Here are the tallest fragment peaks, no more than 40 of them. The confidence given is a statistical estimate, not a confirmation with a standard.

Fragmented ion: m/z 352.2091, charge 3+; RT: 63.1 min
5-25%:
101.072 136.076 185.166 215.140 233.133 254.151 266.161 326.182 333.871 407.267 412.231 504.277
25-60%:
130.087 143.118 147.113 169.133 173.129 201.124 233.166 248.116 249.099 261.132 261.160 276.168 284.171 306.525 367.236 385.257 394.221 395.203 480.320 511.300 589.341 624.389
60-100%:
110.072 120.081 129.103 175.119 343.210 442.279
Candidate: M[+15.9949]LGILVQHK
Match probability: 0.99
Modified residues: oxidation on M1
Calculated mass: 1053.6005 Da
Precursor mass error: +4.7 ppm
Cleavages seen: 5 of 8
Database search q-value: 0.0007
Protein match: D-glutamate cyclase, mitochondrial (DGLUCY, Q7Z3D6)
Residues: 571-579
Protein's organism: Homo sapiens
Observed mass: 1053.605 Da
Peak assignments:
147.113: y_1 +K
284.171: y_2 +H
412.231: y_3 +Q
511.300: y_4 +V
624.389: y_5 +L
129.103: y_1-H2O
130.087: y_1-NH3
266.161: y_2-H2O
394.221: y_3-H2O
395.203: y_3-NH3
254.151: b_3-CH4SO
367.236: b_4-CH4SO
480.320: b_5-CH4SO
233.133: a_2
101.072: Q immonium
110.072: H immonium

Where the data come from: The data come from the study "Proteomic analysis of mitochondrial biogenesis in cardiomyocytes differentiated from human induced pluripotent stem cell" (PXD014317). The study's record names Homo sapiens and Mus musculus. Conditions of this sample: material: iPSC-derived cardiomyocytes; time: day 39 of differentiation; extract: mitochondria-enriched protein extract. Digestion of the proteins employed trypsin. Measured on Q Exactive.